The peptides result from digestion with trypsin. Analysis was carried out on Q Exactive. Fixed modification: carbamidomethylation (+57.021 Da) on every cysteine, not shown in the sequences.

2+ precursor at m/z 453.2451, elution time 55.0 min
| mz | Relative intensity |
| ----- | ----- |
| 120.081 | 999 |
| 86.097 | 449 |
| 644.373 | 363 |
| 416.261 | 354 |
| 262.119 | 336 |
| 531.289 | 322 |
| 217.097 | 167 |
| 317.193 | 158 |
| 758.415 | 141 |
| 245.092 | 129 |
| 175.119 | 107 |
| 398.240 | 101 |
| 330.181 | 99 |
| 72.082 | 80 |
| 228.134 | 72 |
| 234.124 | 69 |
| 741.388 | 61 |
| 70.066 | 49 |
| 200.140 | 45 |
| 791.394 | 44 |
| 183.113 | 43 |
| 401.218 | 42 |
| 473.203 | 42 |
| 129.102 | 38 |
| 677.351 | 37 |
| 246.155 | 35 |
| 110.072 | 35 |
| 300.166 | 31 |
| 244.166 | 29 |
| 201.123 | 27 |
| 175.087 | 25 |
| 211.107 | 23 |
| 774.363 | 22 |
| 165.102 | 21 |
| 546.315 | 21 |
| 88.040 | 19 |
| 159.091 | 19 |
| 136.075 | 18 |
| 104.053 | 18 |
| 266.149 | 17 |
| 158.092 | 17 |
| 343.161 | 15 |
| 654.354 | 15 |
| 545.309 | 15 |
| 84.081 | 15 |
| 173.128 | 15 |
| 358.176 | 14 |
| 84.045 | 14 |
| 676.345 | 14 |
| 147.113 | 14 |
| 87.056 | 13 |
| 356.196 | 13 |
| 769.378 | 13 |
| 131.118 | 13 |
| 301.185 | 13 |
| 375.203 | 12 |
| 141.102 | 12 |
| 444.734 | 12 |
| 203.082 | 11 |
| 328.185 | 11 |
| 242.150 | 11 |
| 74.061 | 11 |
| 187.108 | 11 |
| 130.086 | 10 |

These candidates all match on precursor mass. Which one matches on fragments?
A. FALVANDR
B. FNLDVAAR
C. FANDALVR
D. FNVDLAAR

Best fit: B
Matched b and y ions per candidate: 2 for A, 10 for B, 2 for C and 7 for D.

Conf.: 0.99
Annotation: 175.119 (y1), 246.155 (y2), 317.193 (y3), 416.261 (y4), 531.289 (y5), 266.149 (y5²⁺), 644.373 (y6), 758.415 (y7), 262.119 (b2), 375.203 (b3), 158.092 (y1-NH3), 300.166 (y3-NH3), 741.388 (y7-NH3), 245.092 (b2-NH3), 358.176 (b3-NH3), 473.203 (b4-NH3), 234.124 (a2), 444.734 (precursor-NH3²⁺), 200.140 (int(NL-CO)), 228.134 (int(NL)), 242.150 (int(VAA)), 328.185 (int(LDV)), 343.161 (int(NLD)), 72.082 (V immonium), 86.097 (L/I immonium), 87.056 (N immonium), 88.040 (D immonium), 120.081 (F immonium)